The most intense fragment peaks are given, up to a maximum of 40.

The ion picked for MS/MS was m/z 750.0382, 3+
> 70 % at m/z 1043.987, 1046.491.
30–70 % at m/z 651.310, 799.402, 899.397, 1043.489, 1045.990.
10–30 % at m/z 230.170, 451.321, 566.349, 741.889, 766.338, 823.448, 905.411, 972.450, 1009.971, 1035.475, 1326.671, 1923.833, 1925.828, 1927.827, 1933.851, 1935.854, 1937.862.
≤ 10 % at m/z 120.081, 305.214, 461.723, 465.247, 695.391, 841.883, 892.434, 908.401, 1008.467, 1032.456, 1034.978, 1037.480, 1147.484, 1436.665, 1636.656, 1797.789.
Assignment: [+304.2071]-C[+57.0215]ADDRPC[+57.0215]FVQEDK[+304.2071] (very high)
Modified residues: a TMTpro tag on the N-terminus, carbamidomethylation on C1, carbamidomethylation on C7 and a TMTpro tag on K13; Theoretical neutral mass: 2247.0909 Da; Bonds covered: 8 of 12; Specificity: one end was not made by the enzyme
Fragment assignments:
120.081  imm(F)
305.214  tag ion
451.321  y1
461.723  b5^2
465.247  b1
566.349  y2
651.310  b3
695.391  y3
741.889  y9^2
766.338  b4
799.402  y10^2
823.448  y4
841.883  b11^2
892.434  y12^2
899.397  b12^2
905.411  b5-17
1326.671  y8
1797.789  b12

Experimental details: Sample: Mus musculus. The sample: extract: streptavidin-enriched biotinylated proteins; fraction: fraction 4. Digestion of the proteins employed trypsin. The spectra were recorded with HCD fragmentation.